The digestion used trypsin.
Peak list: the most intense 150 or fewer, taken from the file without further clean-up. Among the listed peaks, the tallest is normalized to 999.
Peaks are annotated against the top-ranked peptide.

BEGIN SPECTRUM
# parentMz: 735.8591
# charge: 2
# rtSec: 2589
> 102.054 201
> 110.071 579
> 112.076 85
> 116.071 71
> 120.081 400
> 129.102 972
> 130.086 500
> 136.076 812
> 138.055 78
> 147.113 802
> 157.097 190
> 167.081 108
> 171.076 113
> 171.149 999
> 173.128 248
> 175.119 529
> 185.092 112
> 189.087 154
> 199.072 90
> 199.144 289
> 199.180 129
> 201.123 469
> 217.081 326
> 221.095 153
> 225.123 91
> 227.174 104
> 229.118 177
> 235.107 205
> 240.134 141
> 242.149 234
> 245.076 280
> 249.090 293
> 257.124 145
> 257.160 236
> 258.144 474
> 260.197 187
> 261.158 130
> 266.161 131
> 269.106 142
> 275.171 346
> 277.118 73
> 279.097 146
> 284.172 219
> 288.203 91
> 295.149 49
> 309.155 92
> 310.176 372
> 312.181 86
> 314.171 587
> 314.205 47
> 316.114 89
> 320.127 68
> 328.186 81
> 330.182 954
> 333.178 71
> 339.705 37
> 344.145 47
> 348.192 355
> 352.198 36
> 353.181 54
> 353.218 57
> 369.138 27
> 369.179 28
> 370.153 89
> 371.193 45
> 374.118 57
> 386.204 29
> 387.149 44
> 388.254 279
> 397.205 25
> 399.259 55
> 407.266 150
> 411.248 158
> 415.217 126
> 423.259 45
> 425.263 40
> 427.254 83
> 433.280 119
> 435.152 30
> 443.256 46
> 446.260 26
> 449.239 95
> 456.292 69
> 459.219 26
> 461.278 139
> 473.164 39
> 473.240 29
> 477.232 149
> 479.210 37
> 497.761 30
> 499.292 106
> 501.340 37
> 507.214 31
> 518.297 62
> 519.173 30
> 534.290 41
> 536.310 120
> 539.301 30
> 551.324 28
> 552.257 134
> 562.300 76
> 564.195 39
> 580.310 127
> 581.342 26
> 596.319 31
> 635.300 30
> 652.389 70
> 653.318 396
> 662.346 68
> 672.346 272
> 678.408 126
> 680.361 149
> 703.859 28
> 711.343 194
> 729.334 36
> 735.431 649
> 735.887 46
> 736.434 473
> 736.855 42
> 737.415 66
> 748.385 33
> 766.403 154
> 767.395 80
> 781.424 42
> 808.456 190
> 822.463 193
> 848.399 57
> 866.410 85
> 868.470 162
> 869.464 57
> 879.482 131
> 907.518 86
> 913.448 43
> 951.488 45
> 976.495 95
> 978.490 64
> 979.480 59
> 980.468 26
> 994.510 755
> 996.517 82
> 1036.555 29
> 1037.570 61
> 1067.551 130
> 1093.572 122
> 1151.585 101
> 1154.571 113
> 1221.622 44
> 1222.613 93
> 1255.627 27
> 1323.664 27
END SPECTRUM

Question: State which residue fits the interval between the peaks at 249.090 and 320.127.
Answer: The match is alanine (A): gap 71.037, residue mass 71.037.

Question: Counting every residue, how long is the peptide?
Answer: 12 residues long.

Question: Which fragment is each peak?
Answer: y1 (147.11), y2 (310.18), y3 (423.26), y5 (680.36), y6 (808.46), y7 (907.52), y9 (1151.59), y11 2+ (662.35), b2 (249.09), b3 (320.13), b4 (435.15), b5 (564.20), y1-H2O (129.10), y1-NH3 (130.09), y4-NH3 (534.29), b2-CH4SO (185.09), a2 (221.10), prec-CH4SO 2+ (703.86), imm(E) (102.05), imm(Y) (136.08)

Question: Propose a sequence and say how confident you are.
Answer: M(ox)TADEVKEQIYK
Assignment confidence: almost certain

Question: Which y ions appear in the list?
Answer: y1, y2, y3, y5, y6, y7, y9 and y11.

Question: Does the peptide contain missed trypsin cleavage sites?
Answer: Yes: after K7 (1 in all).

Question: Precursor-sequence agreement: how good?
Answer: With a calculated m/z of 735.8609, the error comes to -2.4 ppm.